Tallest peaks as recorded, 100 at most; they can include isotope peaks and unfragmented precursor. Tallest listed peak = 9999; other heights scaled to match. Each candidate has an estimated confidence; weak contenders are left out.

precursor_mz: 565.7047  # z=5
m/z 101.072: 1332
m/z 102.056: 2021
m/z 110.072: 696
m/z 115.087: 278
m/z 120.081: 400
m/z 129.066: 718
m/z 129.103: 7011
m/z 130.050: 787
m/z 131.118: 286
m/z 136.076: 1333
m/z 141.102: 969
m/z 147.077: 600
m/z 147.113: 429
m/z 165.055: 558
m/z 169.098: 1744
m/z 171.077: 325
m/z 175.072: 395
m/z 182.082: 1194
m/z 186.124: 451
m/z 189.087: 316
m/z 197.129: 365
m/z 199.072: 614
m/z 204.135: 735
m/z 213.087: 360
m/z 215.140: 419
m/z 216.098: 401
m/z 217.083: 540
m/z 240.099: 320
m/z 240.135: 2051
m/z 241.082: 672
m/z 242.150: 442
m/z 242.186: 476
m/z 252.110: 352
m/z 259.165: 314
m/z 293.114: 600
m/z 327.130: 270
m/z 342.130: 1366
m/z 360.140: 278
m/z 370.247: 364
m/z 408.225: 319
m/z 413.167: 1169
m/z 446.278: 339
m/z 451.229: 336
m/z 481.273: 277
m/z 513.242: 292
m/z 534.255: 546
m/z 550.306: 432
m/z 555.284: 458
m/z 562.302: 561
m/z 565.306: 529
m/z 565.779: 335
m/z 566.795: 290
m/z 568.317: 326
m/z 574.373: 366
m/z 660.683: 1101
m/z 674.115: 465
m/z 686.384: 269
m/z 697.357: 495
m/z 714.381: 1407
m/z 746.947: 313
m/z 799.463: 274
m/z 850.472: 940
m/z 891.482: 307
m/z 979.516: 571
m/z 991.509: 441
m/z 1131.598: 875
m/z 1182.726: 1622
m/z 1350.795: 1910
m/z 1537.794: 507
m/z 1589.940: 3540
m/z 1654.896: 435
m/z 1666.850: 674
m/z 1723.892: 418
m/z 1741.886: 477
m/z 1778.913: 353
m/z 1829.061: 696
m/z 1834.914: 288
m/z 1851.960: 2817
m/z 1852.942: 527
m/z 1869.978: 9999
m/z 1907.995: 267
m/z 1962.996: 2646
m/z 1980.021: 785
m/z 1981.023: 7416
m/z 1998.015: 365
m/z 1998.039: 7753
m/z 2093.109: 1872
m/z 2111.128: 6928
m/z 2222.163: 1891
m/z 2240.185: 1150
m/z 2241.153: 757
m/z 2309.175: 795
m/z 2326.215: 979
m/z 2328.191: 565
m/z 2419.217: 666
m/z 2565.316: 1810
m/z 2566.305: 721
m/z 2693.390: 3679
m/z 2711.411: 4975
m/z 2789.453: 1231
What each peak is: 1869.978 is y15; 1998.039 is y16; 1981.023 is y16-NH3; 129.103 is y1-H2O; 2111.128 is y17; 2711.411 is y22; 2693.390 is y22-H2O; 1851.960 is y15-H2O; 102.056 is immonium E; 2222.163 is y18-H2O; 2093.109 is y17-H2O; 2565.316 is y21-H2O; 714.381 is b6; 136.076 is immonium Y; 101.072 is immonium Q; 2240.185 is y18; 850.472 is y7; 2309.175 is y19-H2O; 1980.021 is y16-H2O; 204.135 is y2; 2566.305 is y21-H2O iso1; 199.072 is int SE-H2O; 979.516 is y8; 562.302 is p-NH3^5+; 534.255 is int KEEF; 217.083 is int SE; 1537.794 is y12-H2O; 697.357 is b6-NH3; 242.186 is b2; 186.124 is y2-H2O; 242.150 is int LQ; 1654.896 is y13; 147.113 is y1; 216.098 is int QS; 120.081 is immonium F; 574.373 is y5; 370.247 is b3; 446.278 is y4; 568.317 is b5-NH3; 189.087 is int SE-CO; 481.273 is b4-NH3; 686.384 is y6-NH3
First choice: LKQQSELQSQVRYKEEFEKNKGK
Assignment confidence: 0.99
Modifications: none | Calculated monoisotopic mass: 2823.4879 Da | Share of listed intensity explained: 65% | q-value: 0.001 | Taxon: Mus musculus | Observed mass: 2823.487 Da

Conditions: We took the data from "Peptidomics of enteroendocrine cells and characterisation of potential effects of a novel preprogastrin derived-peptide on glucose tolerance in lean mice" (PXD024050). The material is from Mus musculus. Digestion: none; peptides measured without protease treatment. The peptides were measured on Q Exactive.